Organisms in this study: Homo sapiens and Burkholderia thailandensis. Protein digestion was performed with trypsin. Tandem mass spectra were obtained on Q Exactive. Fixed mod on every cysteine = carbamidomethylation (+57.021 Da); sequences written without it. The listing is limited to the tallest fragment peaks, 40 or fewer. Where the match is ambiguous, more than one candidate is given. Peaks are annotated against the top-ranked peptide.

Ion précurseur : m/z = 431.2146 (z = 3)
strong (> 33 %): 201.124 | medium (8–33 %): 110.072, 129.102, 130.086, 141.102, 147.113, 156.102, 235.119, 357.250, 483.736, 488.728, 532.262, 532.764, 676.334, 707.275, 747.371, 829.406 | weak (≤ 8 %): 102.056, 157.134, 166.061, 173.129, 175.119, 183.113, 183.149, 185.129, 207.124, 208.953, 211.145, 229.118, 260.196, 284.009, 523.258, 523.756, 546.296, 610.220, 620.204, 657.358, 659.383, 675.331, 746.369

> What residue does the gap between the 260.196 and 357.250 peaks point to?
Gap: 97.054 | Match: proline (P) | Residue mass: 97.053

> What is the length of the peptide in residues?
Length: 12 residues.

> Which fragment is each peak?
  147.113 y1 +K
  260.196 y2 +I
  357.250 y3 +P
  657.358 y6 +NGE
  829.406 y8 +GD
  483.736 y9^2 +H
  532.262 y10^2 +P
  229.118 b2 +DI
  129.102 y1-H2O
  130.086 y1-NH3
  523.258 y10-H2O^2
  201.124 a2
  183.149 int IP-CO
  207.124 int PH-CO
  211.145 int IP
  235.119 int PH
  102.056 imm E
  110.072 imm H
  532.764 y10^2 iso1

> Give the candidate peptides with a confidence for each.
DIPHGDNGEPIK (prob. 99%)

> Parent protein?
DUF306 domain-containing protein (C7S16_2397, A0AAW9D1H4, Burkholderia thailandensis), residues 82 to 93.

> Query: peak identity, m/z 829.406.
The annotation at m/z 829.406 is y8, which stands for the last 8 residues (GDNGEPIK), charge 1+.

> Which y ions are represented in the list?
y1, y2, y3, y6, y8, y9 and y10.